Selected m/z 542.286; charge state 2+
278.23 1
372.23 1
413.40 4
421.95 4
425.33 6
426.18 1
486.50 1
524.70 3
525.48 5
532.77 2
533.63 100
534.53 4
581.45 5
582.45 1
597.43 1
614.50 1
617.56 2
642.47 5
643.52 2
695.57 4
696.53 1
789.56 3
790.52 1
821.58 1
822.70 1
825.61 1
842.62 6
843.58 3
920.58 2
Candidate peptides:
  QIFNGVFMK (prob. 99%)
PTMs: none | Calculated mass: 1082.5583 Da | Explained intensity: 82% | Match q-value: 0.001 | Neutral mass: 1082.557 Da | Order not fixed by the main ion series: Q1-I2, G5-V6, F7-K9
Assigned peaks: y3 425.33; y5 581.45; y6 695.57; y7 842.62; y7^2+ 421.95; b6-NH3 642.47; b7-NH3 789.56; prec-H2O^2+ 533.63; y3 iso1 426.18; y5 iso1 582.45; b6-NH3 iso1 643.52; y6 iso1 696.53; b7-NH3 iso1 790.52; y7 iso1 843.58

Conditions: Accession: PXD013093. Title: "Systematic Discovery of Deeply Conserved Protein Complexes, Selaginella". Sample from Selaginella moellendorffii. Experimental condition: run type: fraction series; material: green tissue; extract: native protein extract, size exclusion chromatography; fraction: SEC fraction 04. Protein cleavage by trypsin. The data come from Orbitrap Fusion Lumos. Fragment tolerance: 0.5 m/z.